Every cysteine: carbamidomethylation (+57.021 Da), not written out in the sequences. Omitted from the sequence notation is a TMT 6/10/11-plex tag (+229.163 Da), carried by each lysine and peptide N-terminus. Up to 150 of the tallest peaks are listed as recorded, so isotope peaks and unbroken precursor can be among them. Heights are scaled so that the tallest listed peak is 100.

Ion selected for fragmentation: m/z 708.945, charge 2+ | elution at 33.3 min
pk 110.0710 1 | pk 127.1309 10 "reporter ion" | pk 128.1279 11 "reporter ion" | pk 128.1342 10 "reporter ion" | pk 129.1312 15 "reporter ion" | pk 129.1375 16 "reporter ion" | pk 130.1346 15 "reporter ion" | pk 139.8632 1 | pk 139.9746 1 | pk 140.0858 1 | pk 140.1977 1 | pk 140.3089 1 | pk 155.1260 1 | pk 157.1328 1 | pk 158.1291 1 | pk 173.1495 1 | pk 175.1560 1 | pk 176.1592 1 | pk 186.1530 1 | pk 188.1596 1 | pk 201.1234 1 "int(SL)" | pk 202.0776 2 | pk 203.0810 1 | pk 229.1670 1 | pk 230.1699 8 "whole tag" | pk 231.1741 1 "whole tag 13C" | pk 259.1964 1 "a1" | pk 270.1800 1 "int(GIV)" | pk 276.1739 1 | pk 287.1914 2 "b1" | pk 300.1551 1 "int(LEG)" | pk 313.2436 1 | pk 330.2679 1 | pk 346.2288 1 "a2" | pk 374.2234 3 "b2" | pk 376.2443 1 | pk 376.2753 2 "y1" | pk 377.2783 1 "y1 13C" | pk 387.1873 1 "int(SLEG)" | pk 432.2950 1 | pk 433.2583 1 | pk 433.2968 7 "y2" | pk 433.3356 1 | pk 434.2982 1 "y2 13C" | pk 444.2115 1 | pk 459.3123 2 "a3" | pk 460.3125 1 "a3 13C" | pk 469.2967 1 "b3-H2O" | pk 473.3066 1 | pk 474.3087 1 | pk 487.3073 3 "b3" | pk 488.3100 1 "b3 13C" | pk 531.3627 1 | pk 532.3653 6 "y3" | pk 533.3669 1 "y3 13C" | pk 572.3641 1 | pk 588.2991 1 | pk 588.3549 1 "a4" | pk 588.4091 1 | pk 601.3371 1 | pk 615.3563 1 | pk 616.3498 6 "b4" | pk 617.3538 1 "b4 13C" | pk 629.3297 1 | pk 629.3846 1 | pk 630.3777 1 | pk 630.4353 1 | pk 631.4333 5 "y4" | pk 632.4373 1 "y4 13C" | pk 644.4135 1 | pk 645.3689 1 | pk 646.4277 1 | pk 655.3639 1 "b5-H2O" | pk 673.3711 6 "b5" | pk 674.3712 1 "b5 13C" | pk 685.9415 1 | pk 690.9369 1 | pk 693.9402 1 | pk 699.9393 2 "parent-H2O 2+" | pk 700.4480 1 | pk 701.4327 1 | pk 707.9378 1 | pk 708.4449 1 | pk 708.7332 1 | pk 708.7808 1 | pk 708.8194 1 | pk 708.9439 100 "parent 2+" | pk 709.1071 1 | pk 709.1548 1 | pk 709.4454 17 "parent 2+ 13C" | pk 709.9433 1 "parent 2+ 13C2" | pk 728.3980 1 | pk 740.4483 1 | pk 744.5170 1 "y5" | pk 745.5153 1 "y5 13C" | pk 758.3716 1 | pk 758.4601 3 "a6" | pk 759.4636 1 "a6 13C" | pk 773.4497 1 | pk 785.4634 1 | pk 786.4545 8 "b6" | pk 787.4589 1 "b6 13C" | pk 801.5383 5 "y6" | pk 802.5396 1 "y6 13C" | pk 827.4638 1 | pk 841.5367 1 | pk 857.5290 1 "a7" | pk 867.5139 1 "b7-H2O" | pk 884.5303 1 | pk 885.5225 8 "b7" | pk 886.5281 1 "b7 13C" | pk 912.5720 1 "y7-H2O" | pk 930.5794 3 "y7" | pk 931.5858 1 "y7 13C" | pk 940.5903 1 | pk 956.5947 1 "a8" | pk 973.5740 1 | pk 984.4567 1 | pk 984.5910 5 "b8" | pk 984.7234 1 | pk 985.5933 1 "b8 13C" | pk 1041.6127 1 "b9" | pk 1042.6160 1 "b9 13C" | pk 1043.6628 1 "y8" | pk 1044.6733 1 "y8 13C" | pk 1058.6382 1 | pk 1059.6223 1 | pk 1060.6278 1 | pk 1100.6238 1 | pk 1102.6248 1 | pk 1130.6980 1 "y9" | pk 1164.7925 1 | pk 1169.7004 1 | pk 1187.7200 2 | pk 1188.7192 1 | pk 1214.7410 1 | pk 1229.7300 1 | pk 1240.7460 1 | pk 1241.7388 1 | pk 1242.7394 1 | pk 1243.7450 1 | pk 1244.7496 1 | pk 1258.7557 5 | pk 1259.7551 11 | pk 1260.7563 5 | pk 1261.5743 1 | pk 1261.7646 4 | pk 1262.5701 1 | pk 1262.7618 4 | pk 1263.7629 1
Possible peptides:
1. GSLEGIVVGK (prob. 0.99)
Modifications: only the fixed ones
Monoisotopic mass: 1415.8754 Da
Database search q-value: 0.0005

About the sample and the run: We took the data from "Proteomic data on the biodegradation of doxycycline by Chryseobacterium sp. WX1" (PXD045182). Organism of origin: Chryseobacterium sp. P567. Conditions of this sample: strain: WX1; material: cells; time: 24 h; medium: doxycycline degradation medium. Proteins were cut into peptides with trypsin. Recorded with HCD fragmentation (instrument: Orbitrap Exploris 480).